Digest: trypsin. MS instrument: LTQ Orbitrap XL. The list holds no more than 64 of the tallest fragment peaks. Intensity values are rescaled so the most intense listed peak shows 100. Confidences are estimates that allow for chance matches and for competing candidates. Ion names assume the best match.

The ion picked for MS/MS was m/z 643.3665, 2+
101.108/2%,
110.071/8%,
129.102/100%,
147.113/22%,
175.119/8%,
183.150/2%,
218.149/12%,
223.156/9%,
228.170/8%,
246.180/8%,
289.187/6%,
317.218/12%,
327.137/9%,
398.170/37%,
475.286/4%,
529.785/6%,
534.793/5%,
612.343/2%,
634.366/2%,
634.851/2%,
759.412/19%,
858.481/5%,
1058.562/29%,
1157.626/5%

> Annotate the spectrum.
147.11 (y1) | 218.15 (y2) | 289.19 (y3) | 475.29 (y5) | 612.34 (y6) | 759.41 (y7) | 858.48 (y8) | 1058.56 (y10) | 529.79 (y10++) | 1157.63 (y11) | 228.17 (b2) | 534.79 (b10++) | 129.10 (y1-H2O) | 101.11 (a1) | 634.37 (prec-H2O++) | 634.85 (prec-NH3++) | 110.07 (immonium H)

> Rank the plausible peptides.
KVAEVFHSVAAK (0.99)

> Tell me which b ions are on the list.
b2 and b10.